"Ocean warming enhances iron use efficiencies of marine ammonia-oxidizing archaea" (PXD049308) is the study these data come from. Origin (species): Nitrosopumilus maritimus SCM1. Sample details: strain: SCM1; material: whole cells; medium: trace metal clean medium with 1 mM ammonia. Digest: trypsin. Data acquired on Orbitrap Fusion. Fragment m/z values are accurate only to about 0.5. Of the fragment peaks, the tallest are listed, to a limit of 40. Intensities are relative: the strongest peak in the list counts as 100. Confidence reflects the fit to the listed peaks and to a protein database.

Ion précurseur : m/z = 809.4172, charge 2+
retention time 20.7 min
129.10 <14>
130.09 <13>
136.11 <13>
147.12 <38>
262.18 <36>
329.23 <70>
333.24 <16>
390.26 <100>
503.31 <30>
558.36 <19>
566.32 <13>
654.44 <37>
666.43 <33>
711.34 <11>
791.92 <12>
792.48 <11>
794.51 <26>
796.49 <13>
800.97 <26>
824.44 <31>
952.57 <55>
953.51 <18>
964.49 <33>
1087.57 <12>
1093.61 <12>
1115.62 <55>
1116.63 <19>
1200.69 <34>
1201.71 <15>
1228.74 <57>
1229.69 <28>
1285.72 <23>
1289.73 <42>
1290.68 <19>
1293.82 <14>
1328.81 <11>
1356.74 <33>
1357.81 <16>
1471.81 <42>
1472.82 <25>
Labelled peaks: 147.12: y_1+ | 262.18: y_2+ | 333.24: y_3+ | 390.26: y_4+ | 503.31: y_5+ | 666.43: y_6+ | 794.51: y_7+ | 964.49: y_9+ | 1093.61: y_10+ | 1289.73: y_12+ | 329.23: b_3+ | 654.44: b_6+ | 711.34: b_7+ | 824.44: b_8+ | 952.57: b_9+ | 1115.62: b_10+ | 558.36: b_10++ | 1228.74: b_11+ | 1285.72: b_12+ | 1356.74: b_13+ | 1471.81: b_14+ | 129.10: y_1-H2O+ | 796.49: a_8+ | 1087.57: a_10+ | 136.11: immonium Y | 953.51: b_9+ M+1 | 1116.63: b_10+ M+1 | 1229.69: b_11+ M+1 | 1290.68: y_12+ M+1 | 1357.81: b_13+ M+1 | 1472.82: b_14+ M+1
Putative IDs:
1) GRDPVEGIQYIGADK 0.99
Calculated mass: 1616.8158 Da
Share of listed intensity explained: 87%
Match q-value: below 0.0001
Protein match: LPPG domain containing protein (Nmar_0626, A9A393)
Order not fixed by the main ion series: G1-D3, P4-V5